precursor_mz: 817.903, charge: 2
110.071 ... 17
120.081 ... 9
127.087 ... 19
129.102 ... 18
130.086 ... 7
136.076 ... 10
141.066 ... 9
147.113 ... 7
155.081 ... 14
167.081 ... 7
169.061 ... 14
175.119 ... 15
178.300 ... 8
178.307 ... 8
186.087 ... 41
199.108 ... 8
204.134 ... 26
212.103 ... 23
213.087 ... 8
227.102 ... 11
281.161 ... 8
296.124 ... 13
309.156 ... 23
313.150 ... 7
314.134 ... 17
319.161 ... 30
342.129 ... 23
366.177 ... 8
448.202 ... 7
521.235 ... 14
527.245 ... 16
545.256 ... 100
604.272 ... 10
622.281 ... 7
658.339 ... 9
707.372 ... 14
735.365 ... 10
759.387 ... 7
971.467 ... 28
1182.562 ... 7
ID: ANLGPPNPDTLPEDGK
Estimated confidence: firm, 99%
Modified residues: none; Chemical formula: C70H111N19O26; Intensity explained: 80%; Cleavages seen: 10 of 15; Source protein: Transcriptional activator protein Pur-alpha (O3P69_001108, A0AAW0UP00); Taxon: Scylla paramamosain; Observed mass: 1633.791 Da; Specificity: one end was not made by the enzyme; Order not shown by the fragments: A1-N2, L3-P5, P6-N7, P8-D9
Interpreted peaks: y5+ (545.256) | b2+ (186.087) | y3+ (319.161) | y9+ (971.467) | y2+ (204.134) | int. PPN (309.156) | int. PED (342.129) | int. PN (212.103) | int. GP-CO (127.087) | y1-H2O+ (129.102) | int. PDT (314.134) | y5-H2O+ (527.245) | b2-NH3+ (169.061) | int. GP (155.081) | int. PPNPD (521.235) | int. PDT-H2O (296.124) | int. PE (227.102) | y6+ (658.339) | b3-H2O+ (281.161) | int. PD (213.087) | int. PE-CO (199.108) | int. GPPN (366.177) | y1+ (147.113) | y4+ (448.202) | y11+ (1182.562) | y7+ (759.387) | y1-NH3+ (130.086) | int. PPNPDT (622.281)

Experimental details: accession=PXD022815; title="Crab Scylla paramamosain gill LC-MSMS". In terms of species, the sample is from Scylla paramamosain. Proteins were cut into peptides with trypsin. Acquired on Orbitrap Fusion Lumos with HCD.